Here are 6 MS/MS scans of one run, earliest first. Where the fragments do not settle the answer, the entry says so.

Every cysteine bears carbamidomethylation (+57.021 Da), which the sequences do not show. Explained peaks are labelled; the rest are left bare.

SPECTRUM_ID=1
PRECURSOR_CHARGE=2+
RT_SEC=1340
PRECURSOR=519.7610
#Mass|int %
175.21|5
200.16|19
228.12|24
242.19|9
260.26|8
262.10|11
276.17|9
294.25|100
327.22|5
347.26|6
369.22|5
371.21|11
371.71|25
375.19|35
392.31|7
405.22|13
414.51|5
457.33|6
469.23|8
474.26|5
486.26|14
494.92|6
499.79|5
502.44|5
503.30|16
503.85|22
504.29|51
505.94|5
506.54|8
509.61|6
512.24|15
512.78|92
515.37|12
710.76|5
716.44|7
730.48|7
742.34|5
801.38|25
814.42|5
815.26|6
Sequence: no peptide assigned
Precursor neutral mass: 1037.507 Da

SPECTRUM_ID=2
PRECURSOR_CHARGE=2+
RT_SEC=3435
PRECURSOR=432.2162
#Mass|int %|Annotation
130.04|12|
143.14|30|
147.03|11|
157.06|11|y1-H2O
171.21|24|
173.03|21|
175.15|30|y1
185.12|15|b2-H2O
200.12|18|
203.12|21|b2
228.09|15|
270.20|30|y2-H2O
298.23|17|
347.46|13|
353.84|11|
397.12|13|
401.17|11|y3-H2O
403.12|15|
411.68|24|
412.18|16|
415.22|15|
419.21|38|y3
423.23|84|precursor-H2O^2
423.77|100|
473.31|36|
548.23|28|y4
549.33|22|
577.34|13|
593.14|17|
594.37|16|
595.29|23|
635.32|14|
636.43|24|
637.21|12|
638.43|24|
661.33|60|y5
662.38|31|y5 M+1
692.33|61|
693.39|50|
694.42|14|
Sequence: DSLEMIR
How sure: 80%
Precursor neutral mass: 862.418 Da

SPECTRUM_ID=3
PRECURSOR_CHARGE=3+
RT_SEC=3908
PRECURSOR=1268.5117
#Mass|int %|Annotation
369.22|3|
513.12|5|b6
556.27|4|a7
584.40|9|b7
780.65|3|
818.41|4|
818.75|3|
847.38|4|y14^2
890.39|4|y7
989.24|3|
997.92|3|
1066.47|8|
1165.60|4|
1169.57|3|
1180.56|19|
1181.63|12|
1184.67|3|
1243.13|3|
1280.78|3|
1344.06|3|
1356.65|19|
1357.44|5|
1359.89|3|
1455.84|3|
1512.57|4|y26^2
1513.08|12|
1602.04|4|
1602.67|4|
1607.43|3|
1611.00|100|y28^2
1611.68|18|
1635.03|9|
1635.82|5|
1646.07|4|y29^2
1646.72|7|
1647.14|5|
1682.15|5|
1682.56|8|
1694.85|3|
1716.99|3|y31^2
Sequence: AVEAAAAPVPGAEEEDDEDEDEDEDEEGEVEEKEK
How sure: 60%
Precursor neutral mass: 3802.513 Da

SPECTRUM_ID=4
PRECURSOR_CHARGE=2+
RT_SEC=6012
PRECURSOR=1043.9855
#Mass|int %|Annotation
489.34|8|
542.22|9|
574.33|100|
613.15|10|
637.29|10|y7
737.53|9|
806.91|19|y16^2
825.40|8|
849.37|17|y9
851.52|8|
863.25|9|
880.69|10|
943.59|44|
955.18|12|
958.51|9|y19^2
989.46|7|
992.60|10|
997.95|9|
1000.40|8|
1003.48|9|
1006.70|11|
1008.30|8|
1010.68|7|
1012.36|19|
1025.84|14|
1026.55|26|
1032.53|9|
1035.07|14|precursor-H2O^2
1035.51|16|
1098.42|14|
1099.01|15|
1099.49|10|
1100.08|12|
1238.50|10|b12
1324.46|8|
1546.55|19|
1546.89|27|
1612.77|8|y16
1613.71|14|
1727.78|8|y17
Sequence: GNTSDPAGM[+15.9949]YEVLVAGASGFK
How sure: 90%
Mods: oxidation on M9; Matched intensity: 16%; Precursor neutral mass: 2085.956 Da; Order not fixed by the main ion series: G1-N2, T3-S4, P6-V12, L13-V14, A15-K21

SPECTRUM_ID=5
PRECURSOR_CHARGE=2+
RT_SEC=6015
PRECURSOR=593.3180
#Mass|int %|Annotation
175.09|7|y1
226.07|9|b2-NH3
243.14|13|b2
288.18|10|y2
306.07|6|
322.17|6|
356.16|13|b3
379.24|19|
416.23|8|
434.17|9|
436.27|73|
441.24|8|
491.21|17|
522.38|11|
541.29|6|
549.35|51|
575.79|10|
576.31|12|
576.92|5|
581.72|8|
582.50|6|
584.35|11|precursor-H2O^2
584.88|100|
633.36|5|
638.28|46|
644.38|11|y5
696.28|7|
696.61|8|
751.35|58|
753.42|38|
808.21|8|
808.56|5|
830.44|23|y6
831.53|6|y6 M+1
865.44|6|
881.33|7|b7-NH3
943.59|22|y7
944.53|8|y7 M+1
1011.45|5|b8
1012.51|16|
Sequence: NQLWDQLLR
How sure: 80%
Precursor neutral mass: 1184.621 Da

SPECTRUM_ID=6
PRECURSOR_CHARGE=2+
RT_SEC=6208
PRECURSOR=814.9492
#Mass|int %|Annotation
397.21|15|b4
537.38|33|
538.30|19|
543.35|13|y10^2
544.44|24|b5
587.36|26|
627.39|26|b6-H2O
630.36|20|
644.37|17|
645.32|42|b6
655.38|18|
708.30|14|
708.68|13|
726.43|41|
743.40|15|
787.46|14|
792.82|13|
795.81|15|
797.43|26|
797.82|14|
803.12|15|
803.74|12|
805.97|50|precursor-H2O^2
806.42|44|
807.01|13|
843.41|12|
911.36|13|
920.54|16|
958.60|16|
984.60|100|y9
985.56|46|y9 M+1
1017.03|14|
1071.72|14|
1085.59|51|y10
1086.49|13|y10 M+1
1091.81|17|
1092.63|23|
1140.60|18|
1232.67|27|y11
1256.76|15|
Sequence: SPVLFTPLAQEALSR
How sure: 35%
Precursor neutral mass: 1627.884 Da

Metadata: Species sampled: Prymnesium parvum. Conditions of this sample: strain: 12B1; material: lyophilized cell pellet; extract: tryptic peptides (urea/SDS lysate). The peptides come from proteins digested with trypsin. Instrument = Orbitrap Fusion; fragmentation = CID. The fragment scans are low resolution (about ±0.5 m/z).